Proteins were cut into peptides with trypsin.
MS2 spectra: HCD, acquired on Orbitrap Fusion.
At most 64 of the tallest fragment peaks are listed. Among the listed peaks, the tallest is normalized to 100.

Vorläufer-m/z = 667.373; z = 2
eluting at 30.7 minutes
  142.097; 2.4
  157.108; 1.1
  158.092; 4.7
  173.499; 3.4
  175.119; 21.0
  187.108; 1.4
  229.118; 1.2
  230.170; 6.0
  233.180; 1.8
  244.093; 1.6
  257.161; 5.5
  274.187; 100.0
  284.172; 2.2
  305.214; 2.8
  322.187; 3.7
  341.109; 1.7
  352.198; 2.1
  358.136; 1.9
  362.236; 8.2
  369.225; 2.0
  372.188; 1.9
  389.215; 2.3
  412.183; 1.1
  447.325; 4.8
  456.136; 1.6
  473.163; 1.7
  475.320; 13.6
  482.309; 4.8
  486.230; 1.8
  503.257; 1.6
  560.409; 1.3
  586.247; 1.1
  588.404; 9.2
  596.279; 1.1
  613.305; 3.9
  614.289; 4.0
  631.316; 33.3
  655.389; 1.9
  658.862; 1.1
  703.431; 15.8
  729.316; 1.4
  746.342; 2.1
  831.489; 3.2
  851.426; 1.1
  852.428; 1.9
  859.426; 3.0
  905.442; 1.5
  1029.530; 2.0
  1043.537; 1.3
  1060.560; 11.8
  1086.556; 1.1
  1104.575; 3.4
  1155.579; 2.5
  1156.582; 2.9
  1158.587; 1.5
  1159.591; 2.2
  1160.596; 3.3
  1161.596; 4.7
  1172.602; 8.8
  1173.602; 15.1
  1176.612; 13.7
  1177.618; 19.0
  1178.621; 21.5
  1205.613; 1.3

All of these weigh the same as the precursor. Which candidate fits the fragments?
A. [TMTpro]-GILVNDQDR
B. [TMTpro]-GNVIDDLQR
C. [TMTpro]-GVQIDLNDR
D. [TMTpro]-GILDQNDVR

The answer is D. The counts of b and y ions that match are 6 for A, 2 for B, 2 for C and 13 for D.

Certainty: firm
Peak identities: 175.119 (y1), 274.187 (y2), 389.215 (y3), 503.257 (y4), 631.316 (y5), 746.342 (y6), 859.426 (y7), 362.236 (b1), 475.320 (b2), 588.404 (b3), 703.431 (b4), 831.489 (b5), 1060.560 (b7), 157.108 (y1-H2O), 158.092 (y1-NH3), 257.161 (y2-NH3), 372.188 (y3-NH3), 486.230 (y4-NH3), 613.305 (y5-H2O), 614.289 (y5-NH3), 729.316 (y6-NH3), 1043.537 (b7-NH3), 447.325 (a2), 560.409 (a3), 658.862 (parent-NH3²⁺), 229.118 (int(LD)), 244.093 (int(DQ)), 358.136 (int(DQN)), 473.163 (int(DQND)), 305.214 (tag ion)